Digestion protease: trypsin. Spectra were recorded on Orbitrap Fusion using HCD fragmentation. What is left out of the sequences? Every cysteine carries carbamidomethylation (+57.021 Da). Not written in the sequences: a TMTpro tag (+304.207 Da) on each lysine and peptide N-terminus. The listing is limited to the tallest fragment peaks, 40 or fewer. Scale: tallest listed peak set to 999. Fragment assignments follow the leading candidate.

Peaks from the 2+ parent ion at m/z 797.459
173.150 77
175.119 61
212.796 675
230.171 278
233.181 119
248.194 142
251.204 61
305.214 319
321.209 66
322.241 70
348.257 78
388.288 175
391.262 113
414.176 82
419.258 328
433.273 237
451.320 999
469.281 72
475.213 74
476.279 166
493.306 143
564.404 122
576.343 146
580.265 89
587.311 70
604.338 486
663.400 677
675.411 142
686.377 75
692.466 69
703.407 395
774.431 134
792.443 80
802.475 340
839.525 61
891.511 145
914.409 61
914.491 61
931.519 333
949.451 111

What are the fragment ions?
whole tag = 305.214 | a(1) = 391.262 | b(1) = 419.258 | y(1) = 451.320 | b(2) = 476.279 | a(3) = 576.343 | b(3)-NH3 = 587.311 | b(3) = 604.338 | y(3) = 663.400 | a(4) = 675.411 | b(4)-NH3 = 686.377 | b(4) = 703.407 | y(4)-H2O = 774.431 | y(4) = 792.443 | b(5) = 802.475 | y(5) = 891.511 | b(6)-NH3 = 914.491 | b(6) = 931.519

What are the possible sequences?
* NGQVVEPDK | 99%

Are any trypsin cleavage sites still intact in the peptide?
No.

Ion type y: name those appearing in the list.
y1, y3, y4 and y5.

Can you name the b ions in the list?
b1, b2, b3, b4, b5 and b6.

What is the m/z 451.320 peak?
m/z 451.320 = y(1); the last residue (K), charge 1+.